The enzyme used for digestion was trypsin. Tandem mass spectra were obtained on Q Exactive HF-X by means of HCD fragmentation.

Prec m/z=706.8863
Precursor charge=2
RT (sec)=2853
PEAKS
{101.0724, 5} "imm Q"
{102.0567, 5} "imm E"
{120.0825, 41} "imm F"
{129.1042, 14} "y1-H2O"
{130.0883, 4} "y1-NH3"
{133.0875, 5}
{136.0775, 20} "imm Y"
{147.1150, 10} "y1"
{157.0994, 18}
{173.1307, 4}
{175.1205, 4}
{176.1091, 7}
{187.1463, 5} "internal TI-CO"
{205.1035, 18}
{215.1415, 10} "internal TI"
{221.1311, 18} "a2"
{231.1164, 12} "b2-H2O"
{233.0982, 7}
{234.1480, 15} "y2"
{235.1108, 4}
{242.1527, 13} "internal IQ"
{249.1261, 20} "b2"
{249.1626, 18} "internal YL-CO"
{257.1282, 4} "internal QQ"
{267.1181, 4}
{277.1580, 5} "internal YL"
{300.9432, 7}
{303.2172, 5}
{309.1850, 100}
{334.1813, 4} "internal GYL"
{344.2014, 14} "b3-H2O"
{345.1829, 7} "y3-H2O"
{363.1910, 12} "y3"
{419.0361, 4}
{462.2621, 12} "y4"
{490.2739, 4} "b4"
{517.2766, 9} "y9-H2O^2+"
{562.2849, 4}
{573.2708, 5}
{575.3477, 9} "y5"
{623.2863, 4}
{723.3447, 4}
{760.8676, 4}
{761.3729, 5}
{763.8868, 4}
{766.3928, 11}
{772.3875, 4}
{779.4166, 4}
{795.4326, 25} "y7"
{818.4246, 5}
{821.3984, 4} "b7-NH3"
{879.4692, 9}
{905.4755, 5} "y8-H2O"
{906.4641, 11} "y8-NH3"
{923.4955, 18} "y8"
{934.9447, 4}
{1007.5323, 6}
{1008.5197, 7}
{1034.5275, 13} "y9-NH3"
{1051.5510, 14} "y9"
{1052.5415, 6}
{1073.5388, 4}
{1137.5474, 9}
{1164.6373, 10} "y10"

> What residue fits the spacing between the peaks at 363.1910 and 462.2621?
The distance between the peaks is 99.0711, which fits the residue mass of valine (V), 99.0684.

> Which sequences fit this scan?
{"FTIQQGYLVESK": 0.99}

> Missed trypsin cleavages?
The peptide contains none.